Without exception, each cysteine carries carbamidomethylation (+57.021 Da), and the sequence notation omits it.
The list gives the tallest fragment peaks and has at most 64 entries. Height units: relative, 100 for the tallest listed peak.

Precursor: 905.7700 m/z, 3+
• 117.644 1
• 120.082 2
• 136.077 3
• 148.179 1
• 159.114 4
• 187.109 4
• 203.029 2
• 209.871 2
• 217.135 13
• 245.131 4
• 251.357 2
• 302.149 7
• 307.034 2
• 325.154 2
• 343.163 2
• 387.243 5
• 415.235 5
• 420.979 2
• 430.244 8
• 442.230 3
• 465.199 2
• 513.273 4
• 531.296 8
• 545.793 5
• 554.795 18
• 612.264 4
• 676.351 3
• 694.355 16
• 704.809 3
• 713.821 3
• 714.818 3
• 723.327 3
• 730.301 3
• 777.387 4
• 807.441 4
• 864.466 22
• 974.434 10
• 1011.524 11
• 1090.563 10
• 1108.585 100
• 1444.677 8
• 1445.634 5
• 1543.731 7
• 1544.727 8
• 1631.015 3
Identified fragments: {"imm. F": 120.08, "imm. Y": 136.08, "a2": 159.11, "b2": 187.11, "internal-PF-CO": 217.14, "internal-PF": 245.13, "internal-PFG": 302.15, "b4-H2O": 343.16, "internal-PFGL": 415.24, "y4": 430.24, "b5-H2O": 442.23, "b6-H2O": 513.27, "y5": 531.30, "y10-H2O^2": 545.79, "y10^2": 554.80, "y6-H2O": 676.35, "y6": 694.36, "y7": 807.44, "y8": 864.47, "b11-CH4SO": 974.43, "y9": 1011.52, "y10-H2O": 1090.56, "y10": 1108.59}
Leading candidate: SVSSVAGMGM[Oxidation]DPSTAGGVPFGLYTPASR
Estimated confidence: about even
Other possibilities: SVSSVAGM[Oxidation]GMDPSTAGGVPFGLYTPASR - less likely
Localization is not certain.
Protein: E3 ubiquitin-protein ligase ZNRF1 (ZNRF1, Q8ND25)

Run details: Organism of origin: Homo sapiens. Proteins were proteolysed with trypsin. MS/MS fragmentation: HCD.